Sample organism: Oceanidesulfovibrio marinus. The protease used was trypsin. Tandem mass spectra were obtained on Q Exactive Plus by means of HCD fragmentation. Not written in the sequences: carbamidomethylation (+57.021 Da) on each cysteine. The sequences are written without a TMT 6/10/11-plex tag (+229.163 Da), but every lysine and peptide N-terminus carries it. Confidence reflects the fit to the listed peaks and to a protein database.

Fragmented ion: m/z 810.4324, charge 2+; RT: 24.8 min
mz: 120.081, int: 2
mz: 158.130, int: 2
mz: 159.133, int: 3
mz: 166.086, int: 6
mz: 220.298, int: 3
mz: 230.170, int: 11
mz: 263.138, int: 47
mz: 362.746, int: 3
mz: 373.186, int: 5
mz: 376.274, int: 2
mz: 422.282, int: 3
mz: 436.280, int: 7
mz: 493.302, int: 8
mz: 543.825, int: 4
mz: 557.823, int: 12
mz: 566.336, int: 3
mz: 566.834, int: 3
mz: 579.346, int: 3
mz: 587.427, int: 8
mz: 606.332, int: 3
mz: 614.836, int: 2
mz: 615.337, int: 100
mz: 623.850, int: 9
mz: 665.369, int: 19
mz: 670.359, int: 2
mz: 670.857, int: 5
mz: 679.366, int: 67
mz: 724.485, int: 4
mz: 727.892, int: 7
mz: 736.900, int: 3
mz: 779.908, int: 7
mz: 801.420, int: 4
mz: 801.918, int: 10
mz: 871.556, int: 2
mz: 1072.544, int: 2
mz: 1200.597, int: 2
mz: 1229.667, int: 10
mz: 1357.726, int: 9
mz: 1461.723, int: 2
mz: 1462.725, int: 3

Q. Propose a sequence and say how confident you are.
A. KHFNEDQPF, very high

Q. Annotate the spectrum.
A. 166.09 (y1 +F), 263.14 (y2 +P), 587.43 (b1 +K), 724.49 (b2 +H), 871.56 (b3 +F), 493.30 (b4++ +N), 557.82 (b5++ +E), 1229.67 (b6 +D), 615.34 (b6++), 1357.73 (b7 +Q), 679.37 (b7++), 727.89 (b8++ +P), 373.19 (y3-H2O), 606.33 (b6-H2O++), 670.36 (b7-H2O++), 670.86 (b7-NH3++), 801.42 (prec-H2O++), 801.92 (prec-NH3++), 120.08 (F immonium), 230.17 (whole tag)

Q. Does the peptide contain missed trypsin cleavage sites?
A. Uncut after K1; total 1.

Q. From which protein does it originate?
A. DUF3574 domain-containing protein (E8L03_19990, A0ABX6NKC9), residues 130 to 138; the same sequence is also encoded elsewhere (other genes: 1).

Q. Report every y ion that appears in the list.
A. y1 and y2.

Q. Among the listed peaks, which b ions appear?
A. b1, b2, b3, b4, b5, b6, b7 and b8.